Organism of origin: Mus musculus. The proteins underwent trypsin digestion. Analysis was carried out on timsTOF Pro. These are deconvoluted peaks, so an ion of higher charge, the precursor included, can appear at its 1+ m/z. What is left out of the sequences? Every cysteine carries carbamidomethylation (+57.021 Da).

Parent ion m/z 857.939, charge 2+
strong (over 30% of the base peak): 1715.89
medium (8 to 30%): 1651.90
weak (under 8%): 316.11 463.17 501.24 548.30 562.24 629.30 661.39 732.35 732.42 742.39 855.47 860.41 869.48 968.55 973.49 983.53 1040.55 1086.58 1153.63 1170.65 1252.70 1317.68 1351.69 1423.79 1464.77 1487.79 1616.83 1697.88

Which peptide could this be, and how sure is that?
SYLHQILQGIVFCH (0.99)

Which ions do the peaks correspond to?
629.30 [b5]; 1351.69 [y11]; 742.39 [b6]; 463.17 [y3]; 973.49 [y8]; 860.41 [y7]; 501.24 [b4]; 562.24 [y4]; 1464.77 [y12]; 732.35 [y6]; 855.47 [b7]; 1086.58 [y9]; 316.11 [y2]; 1040.55 [b9]; 983.53 [b8]; 1252.70 [b11]; 1153.63 [b10]

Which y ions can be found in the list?
y2, y3, y4, y6, y7, y8, y9, y11 and y12.

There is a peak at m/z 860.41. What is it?
For m/z 860.41, the assignment is y7: the last 7 residues (QGIVFCH), charge 1+.

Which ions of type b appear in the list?
b4, b5, b6, b7, b8, b9, b10 and b11.

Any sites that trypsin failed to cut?
No site was missed.